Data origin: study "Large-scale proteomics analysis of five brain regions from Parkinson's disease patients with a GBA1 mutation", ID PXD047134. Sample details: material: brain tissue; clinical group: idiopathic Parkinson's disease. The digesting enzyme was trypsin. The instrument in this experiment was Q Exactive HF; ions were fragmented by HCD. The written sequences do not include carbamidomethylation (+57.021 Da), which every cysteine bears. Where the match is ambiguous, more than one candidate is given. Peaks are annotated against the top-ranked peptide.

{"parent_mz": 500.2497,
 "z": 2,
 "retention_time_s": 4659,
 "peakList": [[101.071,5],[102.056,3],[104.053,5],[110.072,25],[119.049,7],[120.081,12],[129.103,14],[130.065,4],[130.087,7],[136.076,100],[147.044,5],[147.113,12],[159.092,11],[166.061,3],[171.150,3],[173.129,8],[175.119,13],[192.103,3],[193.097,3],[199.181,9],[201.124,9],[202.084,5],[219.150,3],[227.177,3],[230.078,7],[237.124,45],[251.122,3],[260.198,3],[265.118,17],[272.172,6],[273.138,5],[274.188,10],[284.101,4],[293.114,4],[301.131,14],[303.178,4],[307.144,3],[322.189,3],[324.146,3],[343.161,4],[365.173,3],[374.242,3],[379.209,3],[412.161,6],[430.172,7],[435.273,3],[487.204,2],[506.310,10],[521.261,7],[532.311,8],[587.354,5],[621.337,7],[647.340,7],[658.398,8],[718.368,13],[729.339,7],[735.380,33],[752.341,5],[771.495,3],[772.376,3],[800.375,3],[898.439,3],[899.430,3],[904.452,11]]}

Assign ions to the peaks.
mz,ion
175.119,y1
322.189,y2
435.273,y3
506.310,y4
621.337,y5
735.380,y6
898.439,y7
265.118,b2
237.124,a2
202.084,internal ND-CO
230.078,internal ND
120.081,imm(F)
136.076,imm(Y)

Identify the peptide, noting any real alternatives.
TYNDALFR
Match confidence: 99%
Likely interfering peptide: YEYHWADGTNIK (3+), giving y1 147.113, y2 260.198, b2 293.114, y3 374.242, y5 532.311, y6 647.340, y8 904.452